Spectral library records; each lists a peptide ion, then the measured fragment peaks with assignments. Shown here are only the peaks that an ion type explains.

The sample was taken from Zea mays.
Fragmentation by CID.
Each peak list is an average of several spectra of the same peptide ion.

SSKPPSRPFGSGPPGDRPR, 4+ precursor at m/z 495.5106
m=216.13 h=4 "int(SK)"
m=272.17 h=4 "y2"
m=397.71 h=4 "y7(2+)"
m=411.24 h=4 "y3-NH3"
m=419.96 h=4 "y16(4+)"
m=420.21 h=4 "y16(4+) M+1"
m=428.27 h=7 "y3"
m=498.25 h=4 "y10(2+)"
m=527.27 h=46 "y15(3+)"
m=559.62 h=100 "y16(3+)"
m=571.78 h=3 "y11(2+)"
m=583.29 h=4 "y5-NH3"
m=600.31 h=5 "y5"
m=620.31 h=14 "y12(2+)"
m=679.35 h=3 "y6-H2O"
m=680.34 h=19 "y6-NH3"
m=697.36 h=21 "y6"
m=733.36 h=7 "y14-NH3(2+)"
m=741.87 h=4 "y14(2+)"
m=777.39 h=3 "y7-NH3"
m=781.39 h=5 "y15-H2O(2+)"
m=781.88 h=25 "y15-NH3(2+)"
m=790.40 h=29 "y15(2+)"
m=794.41 h=3 "y7"
m=830.41 h=3 "y16-NH3(2+)"
m=834.41 h=3 "y8-NH3"
m=838.92 h=5 "y16(2+)"
Est. probability: 0.99